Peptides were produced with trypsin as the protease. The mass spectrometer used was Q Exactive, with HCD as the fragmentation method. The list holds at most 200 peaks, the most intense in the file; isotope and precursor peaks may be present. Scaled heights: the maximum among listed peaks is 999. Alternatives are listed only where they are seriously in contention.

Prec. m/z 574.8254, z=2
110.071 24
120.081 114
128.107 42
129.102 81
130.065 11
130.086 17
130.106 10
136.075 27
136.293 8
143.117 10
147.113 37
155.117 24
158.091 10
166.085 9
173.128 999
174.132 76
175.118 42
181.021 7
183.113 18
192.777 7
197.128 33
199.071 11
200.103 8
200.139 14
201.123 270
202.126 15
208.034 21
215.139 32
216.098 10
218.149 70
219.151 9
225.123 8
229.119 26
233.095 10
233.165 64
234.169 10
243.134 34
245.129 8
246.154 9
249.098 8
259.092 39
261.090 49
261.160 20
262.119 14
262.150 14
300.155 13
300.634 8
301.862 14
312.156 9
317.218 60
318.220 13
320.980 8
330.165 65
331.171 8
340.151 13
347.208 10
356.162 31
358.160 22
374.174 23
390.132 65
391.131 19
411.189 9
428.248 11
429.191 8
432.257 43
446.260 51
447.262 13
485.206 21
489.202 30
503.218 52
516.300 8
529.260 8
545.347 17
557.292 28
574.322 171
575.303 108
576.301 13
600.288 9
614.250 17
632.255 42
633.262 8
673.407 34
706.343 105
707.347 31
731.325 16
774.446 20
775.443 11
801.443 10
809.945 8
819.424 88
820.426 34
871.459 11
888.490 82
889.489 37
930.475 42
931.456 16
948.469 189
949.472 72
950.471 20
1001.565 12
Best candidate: FLSQQLGISR
Estimated confidence: 90%
Mods: none; Elemental formula: C51H85N15O15; Precursor error: +1.1 ppm; Explained intensity: 12%; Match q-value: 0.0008; Measured neutral mass: 1147.636 Da
Identified fragments: immonium F 120.081 | y1-NH3 158.091 | y1 175.118 | a2 233.165 | a2 M+1 234.169 | b2 261.160 | y2 262.150 | y4 432.257 | y5 545.347 | y6 673.407 | y7 801.443 | y8-NH3 871.459 | y8 888.490 | y8 M+1 889.489 | y9 1001.565